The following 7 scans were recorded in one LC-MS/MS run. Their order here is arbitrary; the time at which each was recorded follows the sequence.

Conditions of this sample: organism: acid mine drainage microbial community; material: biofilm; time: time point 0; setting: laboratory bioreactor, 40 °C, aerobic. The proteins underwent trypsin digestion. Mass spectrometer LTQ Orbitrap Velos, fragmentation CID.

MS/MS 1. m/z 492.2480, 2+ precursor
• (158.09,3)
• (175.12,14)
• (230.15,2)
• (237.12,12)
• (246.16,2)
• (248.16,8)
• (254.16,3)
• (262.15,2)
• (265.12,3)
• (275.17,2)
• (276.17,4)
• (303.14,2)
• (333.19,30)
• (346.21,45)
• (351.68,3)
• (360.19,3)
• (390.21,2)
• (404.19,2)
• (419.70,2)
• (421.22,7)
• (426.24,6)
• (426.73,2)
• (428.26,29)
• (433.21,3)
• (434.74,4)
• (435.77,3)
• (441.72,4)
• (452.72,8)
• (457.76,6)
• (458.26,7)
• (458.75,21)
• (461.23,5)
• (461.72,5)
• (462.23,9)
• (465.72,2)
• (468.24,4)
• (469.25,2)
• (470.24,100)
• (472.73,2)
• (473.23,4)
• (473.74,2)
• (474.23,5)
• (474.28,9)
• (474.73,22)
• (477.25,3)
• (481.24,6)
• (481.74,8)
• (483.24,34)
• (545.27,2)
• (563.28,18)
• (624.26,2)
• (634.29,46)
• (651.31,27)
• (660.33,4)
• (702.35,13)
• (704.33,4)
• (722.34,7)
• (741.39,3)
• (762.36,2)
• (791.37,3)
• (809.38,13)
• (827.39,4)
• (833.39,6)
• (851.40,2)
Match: TYRTEASR [99%]
Assignments:
• (158.09,3) "y1-NH3"
• (175.12,14) "y1"
• (230.15,2) "unknown"
• (237.12,12) "a2"
• (246.16,2) "unknown"
• (248.16,8) "unknown"
• (254.16,3) "unknown"
• (262.15,2) "y2"
• (265.12,3) "b2"
• (275.17,2) "unknown"
• (276.17,4) "unknown"
• (303.14,2) "unknown"
• (333.19,30) "y3"
• (346.21,45) "unknown"
• (351.68,3) "y6-NH3^2"
• (360.19,3) "y6^2"
• (390.21,2) "unknown"
• (404.19,2) "b3-NH3"
• (419.70,2) "unknown"
• (421.22,7) "b3"
• (426.24,6) "unknown"
• (426.73,2) "unknown"
• (428.26,29) "unknown"
• (433.21,3) "y7-NH3^2"
• (434.74,4) "unknown"
• (435.77,3) "unknown"
• (441.72,4) "y7^2"
• (452.72,8) "unknown"
• (457.76,6) "unknown"
• (458.26,7) "unknown"
• (458.75,21) "unknown"
• (461.23,5) "unknown"
• (461.72,5) "unknown"
• (462.23,9) "y4"
• (465.72,2) "unknown"
• (468.24,4) "unknown"
• (469.25,2) "unknown"
• (470.24,100) "unknown"
• (472.73,2) "unknown"
• (473.23,4) "unknown"
• (473.74,2) "unknown"
• (474.23,5) "unknown"
• (474.28,9) "unknown"
• (474.73,22) "unknown"
• (477.25,3) "unknown"
• (481.24,6) "unknown"
• (481.74,8) "unknown"
• (483.24,34) "precursor-H2O^2"
• (545.27,2) "y5-H2O"
• (563.28,18) "y5"
• (624.26,2) "unknown"
• (634.29,46) "unknown"
• (651.31,27) "b5"
• (660.33,4) "unknown"
• (702.35,13) "y6-NH3"
• (704.33,4) "b6-H2O"
• (722.34,7) "b6"
• (741.39,3) "unknown"
• (762.36,2) "unknown"
• (791.37,3) "b7-H2O"
• (809.38,13) "b7"
• (827.39,4) "unknown"
• (833.39,6) "unknown"
• (851.40,2) "unknown"
Elution time: 19.8 minutes

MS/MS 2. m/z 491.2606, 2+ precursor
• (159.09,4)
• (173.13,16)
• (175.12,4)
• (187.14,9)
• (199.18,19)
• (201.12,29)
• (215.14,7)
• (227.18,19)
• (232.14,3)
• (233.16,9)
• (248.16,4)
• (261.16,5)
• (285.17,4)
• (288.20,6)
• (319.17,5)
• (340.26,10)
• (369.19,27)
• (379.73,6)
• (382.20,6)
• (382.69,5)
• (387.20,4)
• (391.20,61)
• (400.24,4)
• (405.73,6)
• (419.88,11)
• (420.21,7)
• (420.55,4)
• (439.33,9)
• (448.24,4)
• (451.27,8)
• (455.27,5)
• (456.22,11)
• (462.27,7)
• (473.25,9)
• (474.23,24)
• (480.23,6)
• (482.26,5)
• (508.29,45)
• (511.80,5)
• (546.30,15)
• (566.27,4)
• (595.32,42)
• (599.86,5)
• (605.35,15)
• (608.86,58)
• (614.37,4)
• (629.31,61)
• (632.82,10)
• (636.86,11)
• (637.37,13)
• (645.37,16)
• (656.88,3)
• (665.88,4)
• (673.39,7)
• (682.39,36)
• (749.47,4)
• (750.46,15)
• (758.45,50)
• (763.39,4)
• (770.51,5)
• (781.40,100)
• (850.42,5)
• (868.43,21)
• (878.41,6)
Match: ISWSGYIR [99%]
Assignments:
• (159.09,4) "imm(W)"
• (173.13,16) "a2"
• (175.12,4) "y1"
• (187.14,9) "unknown"
• (199.18,19) "unknown"
• (201.12,29) "b2"
• (215.14,7) "unknown"
• (227.18,19) "unknown"
• (232.14,3) "unknown"
• (233.16,9) "unknown"
• (248.16,4) "unknown"
• (261.16,5) "unknown"
• (285.17,4) "unknown"
• (288.20,6) "y2"
• (319.17,5) "unknown"
• (340.26,10) "unknown"
• (369.19,27) "b3-H2O"
• (379.73,6) "unknown"
• (382.20,6) "y6-H2O^2"
• (382.69,5) "y6-NH3^2"
• (387.20,4) "b3"
• (391.20,61) "y6^2"
• (400.24,4) "unknown"
• (405.73,6) "unknown"
• (419.88,11) "unknown"
• (420.21,7) "unknown"
• (420.55,4) "unknown"
• (439.33,9) "unknown"
• (448.24,4) "unknown"
• (451.27,8) "y3"
• (455.27,5) "unknown"
• (456.22,11) "b4-H2O"
• (462.27,7) "unknown"
• (473.25,9) "unknown"
• (474.23,24) "b4"
• (480.23,6) "unknown"
• (482.26,5) "precursor-H2O^2"
• (508.29,45) "y4"
• (511.80,5) "unknown"
• (546.30,15) "unknown"
• (566.27,4) "unknown"
• (595.32,42) "y5"
• (599.86,5) "unknown"
• (605.35,15) "unknown"
• (608.86,58) "unknown"
• (614.37,4) "unknown"
• (629.31,61) "unknown"
• (632.82,10) "unknown"
• (636.86,11) "unknown"
• (637.37,13) "unknown"
• (645.37,16) "unknown"
• (656.88,3) "unknown"
• (665.88,4) "unknown"
• (673.39,7) "unknown"
• (682.39,36) "unknown"
• (749.47,4) "unknown"
• (750.46,15) "unknown"
• (758.45,50) "unknown"
• (763.39,4) "y6-H2O"
• (770.51,5) "unknown"
• (781.40,100) "y6"
• (850.42,5) "y7-H2O"
• (868.43,21) "y7"
• (878.41,6) "unknown"
Elution time: 69.9 minutes

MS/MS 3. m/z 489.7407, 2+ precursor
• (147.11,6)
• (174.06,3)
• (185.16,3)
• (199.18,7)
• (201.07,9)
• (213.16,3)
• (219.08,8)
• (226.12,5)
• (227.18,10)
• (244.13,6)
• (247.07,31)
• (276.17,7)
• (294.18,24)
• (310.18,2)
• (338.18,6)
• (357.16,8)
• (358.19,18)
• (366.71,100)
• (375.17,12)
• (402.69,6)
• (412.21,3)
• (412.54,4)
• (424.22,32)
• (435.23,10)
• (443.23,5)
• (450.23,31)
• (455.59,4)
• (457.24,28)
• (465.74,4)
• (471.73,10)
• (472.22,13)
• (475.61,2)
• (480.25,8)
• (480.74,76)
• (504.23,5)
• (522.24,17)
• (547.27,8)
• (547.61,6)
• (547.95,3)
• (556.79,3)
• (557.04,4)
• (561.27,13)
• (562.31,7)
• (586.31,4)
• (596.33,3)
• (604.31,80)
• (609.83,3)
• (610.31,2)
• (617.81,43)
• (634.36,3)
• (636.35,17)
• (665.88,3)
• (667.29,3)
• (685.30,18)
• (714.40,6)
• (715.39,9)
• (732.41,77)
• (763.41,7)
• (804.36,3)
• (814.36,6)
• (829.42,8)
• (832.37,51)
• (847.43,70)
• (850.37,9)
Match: MDKFYFK [99%]
Assignments:
• (147.11,6) "y1"
• (174.06,3) "unknown"
• (185.16,3) "unknown"
• (199.18,7) "unknown"
• (201.07,9) "unknown"
• (213.16,3) "unknown"
• (219.08,8) "a2"
• (226.12,5) "unknown"
• (227.18,10) "unknown"
• (244.13,6) "internal DK"
• (247.07,31) "b2"
• (276.17,7) "y2-H2O"
• (294.18,24) "y2"
• (310.18,2) "unknown"
• (338.18,6) "unknown"
• (357.16,8) "b3-H2O"
• (358.19,18) "y5-NH3^2"
• (366.71,100) "y5^2"
• (375.17,12) "b3"
• (402.69,6) "unknown"
• (412.21,3) "unknown"
• (412.54,4) "unknown"
• (424.22,32) "y6^2"
• (435.23,10) "unknown"
• (443.23,5) "unknown"
• (450.23,31) "unknown"
• (455.59,4) "unknown"
• (457.24,28) "y3"
• (465.74,4) "unknown"
• (471.73,10) "unknown"
• (472.22,13) "unknown"
• (475.61,2) "unknown"
• (480.25,8) "unknown"
• (480.74,76) "precursor-H2O^2"
• (504.23,5) "b4-H2O"
• (522.24,17) "b4"
• (547.27,8) "unknown"
• (547.61,6) "unknown"
• (547.95,3) "unknown"
• (556.79,3) "unknown"
• (557.04,4) "unknown"
• (561.27,13) "unknown"
• (562.31,7) "unknown"
• (586.31,4) "unknown"
• (596.33,3) "unknown"
• (604.31,80) "y4"
• (609.83,3) "unknown"
• (610.31,2) "unknown"
• (617.81,43) "unknown"
• (634.36,3) "unknown"
• (636.35,17) "unknown"
• (665.88,3) "unknown"
• (667.29,3) "b5-H2O"
• (685.30,18) "b5"
• (714.40,6) "unknown"
• (715.39,9) "unknown"
• (732.41,77) "y5"
• (763.41,7) "unknown"
• (804.36,3) "unknown"
• (814.36,6) "b6-H2O"
• (829.42,8) "y6-H2O"
• (832.37,51) "b6"
• (847.43,70) "y6"
• (850.37,9) "unknown"
Elution time: 57.0 minutes

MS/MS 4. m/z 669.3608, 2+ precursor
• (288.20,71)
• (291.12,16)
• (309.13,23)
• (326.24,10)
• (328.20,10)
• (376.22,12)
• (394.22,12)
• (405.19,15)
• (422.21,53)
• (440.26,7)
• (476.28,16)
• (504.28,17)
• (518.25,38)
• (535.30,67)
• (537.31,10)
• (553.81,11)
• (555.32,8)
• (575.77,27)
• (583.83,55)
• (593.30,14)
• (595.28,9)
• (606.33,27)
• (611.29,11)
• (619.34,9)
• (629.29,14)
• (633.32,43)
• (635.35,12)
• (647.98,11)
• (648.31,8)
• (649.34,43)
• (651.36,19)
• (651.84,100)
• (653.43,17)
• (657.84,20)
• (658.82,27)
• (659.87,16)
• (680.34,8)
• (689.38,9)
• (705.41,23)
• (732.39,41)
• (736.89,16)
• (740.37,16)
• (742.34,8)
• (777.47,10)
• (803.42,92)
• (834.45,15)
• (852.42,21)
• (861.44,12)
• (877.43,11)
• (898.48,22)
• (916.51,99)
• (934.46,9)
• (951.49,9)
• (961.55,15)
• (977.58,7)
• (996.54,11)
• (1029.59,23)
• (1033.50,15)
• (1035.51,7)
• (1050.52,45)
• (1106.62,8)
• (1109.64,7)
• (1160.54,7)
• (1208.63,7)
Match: GNHLIAVETDIR [99%]
Assignments:
• (288.20,71) "y2"
• (291.12,16) "b3-H2O"
• (309.13,23) "b3"
• (326.24,10) "unknown"
• (328.20,10) "unknown"
• (376.22,12) "unknown"
• (394.22,12) "a4"
• (405.19,15) "b4-NH3"
• (422.21,53) "b4"
• (440.26,7) "unknown"
• (476.28,16) "unknown"
• (504.28,17) "y4"
• (518.25,38) "unknown"
• (535.30,67) "b5"
• (537.31,10) "unknown"
• (553.81,11) "unknown"
• (555.32,8) "unknown"
• (575.77,27) "unknown"
• (583.83,55) "y10^2"
• (593.30,14) "unknown"
• (595.28,9) "unknown"
• (606.33,27) "b6"
• (611.29,11) "unknown"
• (619.34,9) "unknown"
• (629.29,14) "unknown"
• (633.32,43) "y5"
• (635.35,12) "unknown"
• (647.98,11) "unknown"
• (648.31,8) "unknown"
• (649.34,43) "unknown"
• (651.36,19) "unknown"
• (651.84,100) "unknown"
• (653.43,17) "unknown"
• (657.84,20) "unknown"
• (658.82,27) "unknown"
• (659.87,16) "unknown"
• (680.34,8) "unknown"
• (689.38,9) "unknown"
• (705.41,23) "unknown"
• (732.39,41) "y6"
• (736.89,16) "unknown"
• (740.37,16) "unknown"
• (742.34,8) "unknown"
• (777.47,10) "unknown"
• (803.42,92) "y7"
• (834.45,15) "b8"
• (852.42,21) "unknown"
• (861.44,12) "unknown"
• (877.43,11) "unknown"
• (898.48,22) "unknown"
• (916.51,99) "y8"
• (934.46,9) "unknown"
• (951.49,9) "unknown"
• (961.55,15) "unknown"
• (977.58,7) "unknown"
• (996.54,11) "unknown"
• (1029.59,23) "y9"
• (1033.50,15) "b10-NH3"
• (1035.51,7) "unknown"
• (1050.52,45) "b10"
• (1106.62,8) "unknown"
• (1109.64,7) "unknown"
• (1160.54,7) "unknown"
• (1208.63,7) "unknown"
Elution time: 58.1 minutes

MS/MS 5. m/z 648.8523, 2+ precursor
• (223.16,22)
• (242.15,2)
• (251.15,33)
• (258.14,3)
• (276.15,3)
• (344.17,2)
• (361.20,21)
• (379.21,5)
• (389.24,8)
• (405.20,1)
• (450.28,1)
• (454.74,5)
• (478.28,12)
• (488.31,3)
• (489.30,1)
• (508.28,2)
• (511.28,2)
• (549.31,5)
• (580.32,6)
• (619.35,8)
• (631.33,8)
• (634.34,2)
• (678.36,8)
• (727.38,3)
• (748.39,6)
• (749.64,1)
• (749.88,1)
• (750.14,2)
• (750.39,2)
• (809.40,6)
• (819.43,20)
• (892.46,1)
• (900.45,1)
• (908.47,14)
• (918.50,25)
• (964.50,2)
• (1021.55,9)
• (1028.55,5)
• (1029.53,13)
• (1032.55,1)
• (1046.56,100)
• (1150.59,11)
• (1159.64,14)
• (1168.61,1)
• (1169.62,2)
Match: HIQVAEMVLEK [99%]
Assignments:
• (223.16,22) "a2"
• (242.15,2) "internal IQ"
• (251.15,33) "b2"
• (258.14,3) "y2-H2O"
• (276.15,3) "y2"
• (344.17,2) "unknown"
• (361.20,21) "b3-H2O"
• (379.21,5) "b3"
• (389.24,8) "y3"
• (405.20,1) "b7^2"
• (450.28,1) "a4"
• (454.74,5) "b8^2"
• (478.28,12) "b4"
• (488.31,3) "y4"
• (489.30,1) "unknown"
• (508.28,2) "unknown"
• (511.28,2) "b9^2"
• (549.31,5) "b5"
• (580.32,6) "y10^2"
• (619.35,8) "y5"
• (631.33,8) "unknown"
• (634.34,2) "unknown"
• (678.36,8) "b6"
• (727.38,3) "unknown"
• (748.39,6) "y6"
• (749.64,1) "unknown"
• (749.88,1) "unknown"
• (750.14,2) "unknown"
• (750.39,2) "unknown"
• (809.40,6) "b7"
• (819.43,20) "y7"
• (892.46,1) "unknown"
• (900.45,1) "unknown"
• (908.47,14) "b8"
• (918.50,25) "y8"
• (964.50,2) "unknown"
• (1021.55,9) "b9"
• (1028.55,5) "y9-H2O"
• (1029.53,13) "y9-NH3"
• (1032.55,1) "unknown"
• (1046.56,100) "y9"
• (1150.59,11) "b10"
• (1159.64,14) "y10"
• (1168.61,1) "unknown"
• (1169.62,2) "unknown"
Elution time: 66.5 minutes

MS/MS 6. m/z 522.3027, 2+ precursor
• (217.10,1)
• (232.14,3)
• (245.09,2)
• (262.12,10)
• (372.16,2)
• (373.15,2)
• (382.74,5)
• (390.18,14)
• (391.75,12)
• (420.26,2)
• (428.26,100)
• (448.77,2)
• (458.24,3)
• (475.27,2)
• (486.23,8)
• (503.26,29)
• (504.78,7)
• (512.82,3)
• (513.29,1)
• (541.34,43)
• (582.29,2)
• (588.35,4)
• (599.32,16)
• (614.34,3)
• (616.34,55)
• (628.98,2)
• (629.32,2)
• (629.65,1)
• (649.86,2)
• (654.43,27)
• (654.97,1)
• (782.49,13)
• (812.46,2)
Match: FNQIIPVGR [99%]
Assignments:
• (217.10,1) "unknown"
• (232.14,3) "y2"
• (245.09,2) "b2-NH3"
• (262.12,10) "b2"
• (372.16,2) "b3-H2O"
• (373.15,2) "b3-NH3"
• (382.74,5) "unknown"
• (390.18,14) "b3"
• (391.75,12) "y7^2"
• (420.26,2) "unknown"
• (428.26,100) "y4"
• (448.77,2) "y8^2"
• (458.24,3) "unknown"
• (475.27,2) "a4"
• (486.23,8) "b4-NH3"
• (503.26,29) "b4"
• (504.78,7) "unknown"
• (512.82,3) "unknown"
• (513.29,1) "unknown"
• (541.34,43) "y5"
• (582.29,2) "unknown"
• (588.35,4) "a5"
• (599.32,16) "b5-NH3"
• (614.34,3) "unknown"
• (616.34,55) "b5"
• (628.98,2) "unknown"
• (629.32,2) "unknown"
• (629.65,1) "unknown"
• (649.86,2) "unknown"
• (654.43,27) "y6"
• (654.97,1) "unknown"
• (782.49,13) "y7"
• (812.46,2) "b7"
Elution time: 61.7 minutes

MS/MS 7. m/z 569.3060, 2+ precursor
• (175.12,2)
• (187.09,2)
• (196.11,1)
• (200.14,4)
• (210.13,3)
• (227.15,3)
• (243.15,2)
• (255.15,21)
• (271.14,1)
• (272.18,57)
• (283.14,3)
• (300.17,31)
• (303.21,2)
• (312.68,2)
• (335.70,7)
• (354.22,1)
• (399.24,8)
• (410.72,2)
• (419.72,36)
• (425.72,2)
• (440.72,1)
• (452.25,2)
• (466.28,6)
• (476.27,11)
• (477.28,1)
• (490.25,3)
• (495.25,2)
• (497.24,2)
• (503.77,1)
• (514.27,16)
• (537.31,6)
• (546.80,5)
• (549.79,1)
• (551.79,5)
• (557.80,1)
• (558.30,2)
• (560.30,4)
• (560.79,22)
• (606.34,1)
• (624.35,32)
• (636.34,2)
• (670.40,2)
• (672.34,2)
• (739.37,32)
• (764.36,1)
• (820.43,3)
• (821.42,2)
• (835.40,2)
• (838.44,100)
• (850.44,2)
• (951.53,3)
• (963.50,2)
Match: WIVDSAYKR [99%]
Assignments:
• (175.12,2) "y1"
• (187.09,2) "unknown"
• (196.11,1) "unknown"
• (200.14,4) "unknown"
• (210.13,3) "unknown"
• (227.15,3) "unknown"
• (243.15,2) "unknown"
• (255.15,21) "unknown"
• (271.14,1) "unknown"
• (272.18,57) "a2"
• (283.14,3) "unknown"
• (300.17,31) "b2"
• (303.21,2) "y2"
• (312.68,2) "y5^2"
• (335.70,7) "unknown"
• (354.22,1) "unknown"
• (399.24,8) "b3"
• (410.72,2) "y7-H2O^2"
• (419.72,36) "y7^2"
• (425.72,2) "unknown"
• (440.72,1) "unknown"
• (452.25,2) "unknown"
• (466.28,6) "y3"
• (476.27,11) "y8^2"
• (477.28,1) "unknown"
• (490.25,3) "unknown"
• (495.25,2) "unknown"
• (497.24,2) "unknown"
• (503.77,1) "unknown"
• (514.27,16) "b4"
• (537.31,6) "y4"
• (546.80,5) "unknown"
• (549.79,1) "unknown"
• (551.79,5) "unknown"
• (557.80,1) "unknown"
• (558.30,2) "unknown"
• (560.30,4) "precursor-H2O^2"
• (560.79,22) "precursor-NH3^2"
• (606.34,1) "y5-H2O"
• (624.35,32) "y5"
• (636.34,2) "unknown"
• (670.40,2) "unknown"
• (672.34,2) "b6"
• (739.37,32) "y6"
• (764.36,1) "unknown"
• (820.43,3) "y7-H2O"
• (821.42,2) "y7-NH3"
• (835.40,2) "b7"
• (838.44,100) "y7"
• (850.44,2) "unknown"
• (951.53,3) "y8"
• (963.50,2) "b8"
Elution time: 56.2 minutes